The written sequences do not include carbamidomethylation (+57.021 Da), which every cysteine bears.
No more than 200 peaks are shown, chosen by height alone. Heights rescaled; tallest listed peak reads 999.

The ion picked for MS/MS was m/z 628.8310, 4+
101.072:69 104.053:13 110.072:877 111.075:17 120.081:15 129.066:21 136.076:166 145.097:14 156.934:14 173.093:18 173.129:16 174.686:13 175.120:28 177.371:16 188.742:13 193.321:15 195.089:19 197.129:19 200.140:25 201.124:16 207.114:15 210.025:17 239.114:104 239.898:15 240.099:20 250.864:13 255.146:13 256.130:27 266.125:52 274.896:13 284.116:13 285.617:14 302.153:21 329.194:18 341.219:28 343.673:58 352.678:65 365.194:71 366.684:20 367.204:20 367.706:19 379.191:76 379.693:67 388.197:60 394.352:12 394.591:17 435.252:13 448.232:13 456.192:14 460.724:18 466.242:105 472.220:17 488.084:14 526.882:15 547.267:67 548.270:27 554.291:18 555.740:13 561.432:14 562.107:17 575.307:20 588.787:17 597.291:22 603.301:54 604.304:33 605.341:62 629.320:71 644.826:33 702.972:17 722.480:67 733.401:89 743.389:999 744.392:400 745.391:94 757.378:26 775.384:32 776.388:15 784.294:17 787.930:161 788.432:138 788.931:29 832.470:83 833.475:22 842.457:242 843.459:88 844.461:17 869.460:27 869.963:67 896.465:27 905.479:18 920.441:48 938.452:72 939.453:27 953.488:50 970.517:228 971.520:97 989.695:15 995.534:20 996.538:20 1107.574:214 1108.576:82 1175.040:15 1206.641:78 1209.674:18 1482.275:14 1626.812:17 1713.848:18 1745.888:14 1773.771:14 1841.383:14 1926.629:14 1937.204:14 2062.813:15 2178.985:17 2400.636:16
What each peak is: 743.39 y7, 110.07 imm H, 744.39 y7 M+1, 842.46 y8, 970.52 y9, 1107.57 y10, 136.08 imm Y, 787.93 y15(2+), 788.43 y15(2+) M+1, 466.24 b4, 239.11 b2, 971.52 y9 M+1, 745.39 y7 M+2, 843.46 y8 M+1, 1108.58 y10 M+1, 1206.64 y11, 379.19 b7-H2O(2+), 938.45 b8, 365.19 VQH internal, 101.07 imm Q, 379.69 b7-H2O(2+) M+1, 547.27 y5, 352.68 b6(2+), 605.34 PASIVH internal, 388.20 b7(2+), 343.67 b6-H2O(2+), 603.30 b5, 266.13 QH internal, 953.49 y9-NH3, 920.44 b8-H2O, 644.83 b12-H2O(2+), 604.30 b5 M+1, 775.38 b7, 788.93 y15(2+) M+2, 175.12 y1, 896.47 y17-NH3(2+), 939.45 b8 M+1, 548.27 y5 M+1, 256.13 PAS internal, 869.46 y16(2+), 757.38 b7-H2O, 597.29 b11(2+), 302.15 b5(2+), 575.31 a5, 197.13 VP internal, 329.19 y3, 554.29 y10(2+), 460.72 b8-H2O(2+), 173.09 TA internal, 844.46 y8 M+2, 472.22 PVSMG internal, 111.08 imm H M+1, 201.12 TV internal, 173.13 TV-CO internal, 776.39 b7 M+1, 145.10 TA-CO internal, 255.15 y2-NH3, 448.23 b4-H2O, 104.05 imm M
Rank 1: HTVQHTAYPASIVHQVPVSMGPR [99%]
Matched intensity: 82%; Bond coverage: 15 of 22; Source protein: Homeodomain-interacting protein kinase 2 (HIPK2, Q9H2X6)

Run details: This sample is of Homo sapiens origin. The proteins had been digested by trypsin. MS/MS fragmentation: HCD.